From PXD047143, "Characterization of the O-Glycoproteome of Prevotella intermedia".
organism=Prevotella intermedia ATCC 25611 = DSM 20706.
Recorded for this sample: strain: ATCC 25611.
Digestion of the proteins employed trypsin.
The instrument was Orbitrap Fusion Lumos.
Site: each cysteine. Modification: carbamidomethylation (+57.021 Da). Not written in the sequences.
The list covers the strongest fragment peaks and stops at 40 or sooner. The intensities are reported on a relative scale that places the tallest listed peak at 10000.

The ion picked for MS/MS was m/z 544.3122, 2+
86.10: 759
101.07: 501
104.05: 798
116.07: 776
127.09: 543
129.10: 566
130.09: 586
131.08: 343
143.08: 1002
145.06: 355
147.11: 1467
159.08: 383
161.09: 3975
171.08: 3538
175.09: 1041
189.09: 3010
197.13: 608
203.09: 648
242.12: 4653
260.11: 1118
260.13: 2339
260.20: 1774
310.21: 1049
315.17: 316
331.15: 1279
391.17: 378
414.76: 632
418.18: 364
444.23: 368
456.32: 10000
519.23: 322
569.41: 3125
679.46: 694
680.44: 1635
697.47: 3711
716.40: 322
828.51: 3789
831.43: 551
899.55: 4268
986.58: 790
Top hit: TSAMQIPVLK
P(correct): 99%
Modifications: none | Elemental formula: C48H86N12O14S | Calculated mass: 1086.6107 Da | Termini: one end was not made by the enzyme | Order not shown by the fragments: P7-V8
Interpreted peaks: 86.10: imm L/I, 101.07: imm Q, 104.05: imm M, 129.10: y1-H2O, 130.09: y1-NH3, 131.08: int(SA-CO), 147.11: y1, 159.08: int(SA), 161.09: a2, 171.08: b2-H2O, 175.09: int(AM-CO), 189.09: b2, 197.13: int(PV), 203.09: int(AM), 242.12: b3-H2O, 260.11: int(MQ), 260.13: b3, 260.20: y2, 310.21: int(IPV), 331.15: int(AMQ), 391.17: b4, 414.76: y7²⁺, 418.18: int(SAMQ), 444.23: int(AMQI), 456.32: y4, 519.23: b5, 569.41: y5, 680.44: y6-NH3, 697.47: y6, 828.51: y7, 899.55: y8, 986.58: y9